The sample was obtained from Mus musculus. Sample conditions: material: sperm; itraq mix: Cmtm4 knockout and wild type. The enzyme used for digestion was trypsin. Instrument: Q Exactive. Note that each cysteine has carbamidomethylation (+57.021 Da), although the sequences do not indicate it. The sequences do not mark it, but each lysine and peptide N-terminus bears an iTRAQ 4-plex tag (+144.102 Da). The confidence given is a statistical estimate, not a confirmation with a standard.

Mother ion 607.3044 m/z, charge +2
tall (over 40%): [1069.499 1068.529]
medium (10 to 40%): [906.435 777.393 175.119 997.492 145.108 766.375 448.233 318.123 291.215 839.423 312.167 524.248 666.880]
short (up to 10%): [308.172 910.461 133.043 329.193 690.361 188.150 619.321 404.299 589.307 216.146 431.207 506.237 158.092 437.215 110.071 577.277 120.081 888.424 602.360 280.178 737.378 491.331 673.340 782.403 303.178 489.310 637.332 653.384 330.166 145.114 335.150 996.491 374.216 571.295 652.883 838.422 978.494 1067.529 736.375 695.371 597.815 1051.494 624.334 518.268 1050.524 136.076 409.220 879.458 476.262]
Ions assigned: 175.12 = y1 +R; 335.15 = y2 +C; 448.23 = y3 +L; 577.28 = y4 +E; 690.36 = y5 +L; 777.39 = y6 +S; 906.44 = y7 +E; 308.17 = b1 +Y; 437.22 = b2 +E; 524.25 = b3 +S; 637.33 = b4 +L; 766.38 = b5 +E; 879.46 = b6 +L; 158.09 = y1-NH3; 318.12 = y2-NH3; 431.21 = y3-NH3; 673.34 = y5-NH3; 888.42 = y7-H2O; 506.24 = b3-H2O; 619.32 = b4-H2O; 280.18 = a1; 409.22 = a2; 330.17 = ESL internal; 133.04 = immonium C(cam); 136.08 = immonium Y; 145.11 = cleaved tag
Sequence: YESLELCR, 0.99
PTMs: only the fixed ones
Molecular formula: C49[13C]3H84N13[15N]O17S
Calculated monoisotopic mass: 1212.5931 Da
Precursor mass error: +1.0 ppm
Bonds covered: 7 of 7
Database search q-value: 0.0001
Neutral mass: 1212.594 Da
Order not shown by the fragments: none